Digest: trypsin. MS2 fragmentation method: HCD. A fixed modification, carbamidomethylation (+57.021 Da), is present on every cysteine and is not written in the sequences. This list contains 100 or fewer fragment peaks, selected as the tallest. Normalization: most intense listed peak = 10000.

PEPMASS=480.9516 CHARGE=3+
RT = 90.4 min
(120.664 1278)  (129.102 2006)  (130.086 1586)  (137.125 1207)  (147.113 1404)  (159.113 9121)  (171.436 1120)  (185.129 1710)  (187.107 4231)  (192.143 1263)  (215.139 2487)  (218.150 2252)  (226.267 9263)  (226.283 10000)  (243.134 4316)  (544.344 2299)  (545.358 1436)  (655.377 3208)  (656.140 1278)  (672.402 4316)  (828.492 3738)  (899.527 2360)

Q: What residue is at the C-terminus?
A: Lysine, K.

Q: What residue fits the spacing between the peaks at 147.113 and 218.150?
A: Subtraction gives 71.037, which matches the residue mass of alanine (A) (71.037).

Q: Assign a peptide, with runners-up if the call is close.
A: SVLELAGVQNVLAK
Posterior probability: 0.99
Alternatives: nothing close

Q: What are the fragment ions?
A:
129.102,y1-H2O+
130.086,y1-NH3+
147.113,y1+
159.113,a2+
185.129,int. LA
187.107,b2+
215.139,int. LE-CO
218.150,y2+
243.134,int. LE
544.344,y5+
655.377,y6-NH3+
672.402,y6+
828.492,y8+
899.527,y9+

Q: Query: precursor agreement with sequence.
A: The expected m/z is 480.9522, making the error -1.3 ppm.